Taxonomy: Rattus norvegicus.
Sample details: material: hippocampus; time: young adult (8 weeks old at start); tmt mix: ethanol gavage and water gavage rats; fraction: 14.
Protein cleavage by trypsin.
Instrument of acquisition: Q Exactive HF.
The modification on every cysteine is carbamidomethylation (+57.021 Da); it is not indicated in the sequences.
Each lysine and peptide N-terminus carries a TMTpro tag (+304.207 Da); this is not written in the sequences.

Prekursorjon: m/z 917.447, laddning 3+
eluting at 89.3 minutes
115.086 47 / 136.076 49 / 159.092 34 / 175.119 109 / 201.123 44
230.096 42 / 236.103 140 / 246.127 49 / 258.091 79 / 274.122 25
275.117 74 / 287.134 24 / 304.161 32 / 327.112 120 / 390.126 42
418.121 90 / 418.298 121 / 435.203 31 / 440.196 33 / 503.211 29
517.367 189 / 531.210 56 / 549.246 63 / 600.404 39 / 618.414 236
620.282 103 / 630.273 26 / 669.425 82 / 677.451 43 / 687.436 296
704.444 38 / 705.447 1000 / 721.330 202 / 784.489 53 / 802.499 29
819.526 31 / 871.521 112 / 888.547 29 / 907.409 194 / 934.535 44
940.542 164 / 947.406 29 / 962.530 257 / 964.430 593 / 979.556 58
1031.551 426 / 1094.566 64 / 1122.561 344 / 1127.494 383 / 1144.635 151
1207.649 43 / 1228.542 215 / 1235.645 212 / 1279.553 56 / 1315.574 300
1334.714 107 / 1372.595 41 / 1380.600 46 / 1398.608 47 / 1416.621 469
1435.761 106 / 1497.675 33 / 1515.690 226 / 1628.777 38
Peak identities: y1 +R (175.119) | y2 +E (304.161) | y3 +M (435.203) | y4 +N (549.246) | y5 +A (620.282) | y6 +T (721.330) | y7 +W (907.409) | y8 +G (964.430) | y9 +Y (1127.494) | y10 +T (1228.542) | y11 +S (1315.574) | y12 +T (1416.621) | y13 +V (1515.690) | y14 +I (1628.777) | b1 +L (418.298) | b2 +V (517.367) | b3 +T (618.414) | b4 +S (705.447) | b5 +P (802.499) | b6 +C (962.530) | b7 +C (1122.561) | b8 +I (1235.645) | b9 +V (1334.714) | b10 +T (1435.761) | y2-NH3 (287.134) | y8-NH3 (947.406) | y12-H2O (1398.608) | y13-H2O (1497.675) | b3-H2O (600.404) | b4-H2O (687.436) | b5-H2O (784.489) | a4 (677.451) | a6 (934.535) | a7 (1094.566) | a8 (1207.649) | internal-VT (201.123) | internal-PC-CO (230.096) | internal-CI-CO (246.127) | internal-PC (258.091) | internal-CI (274.122) | internal-PCC (418.121) | internal-PCCIV (630.273) | imm(Y) (136.076) | imm(W) (159.092)
Rank 1: LVTSPCCIVTSTYGWTANMER - near certain
Intensity explained: 79%; Backbone bonds with an ion: 20 of 20; Stretches of unproven order: none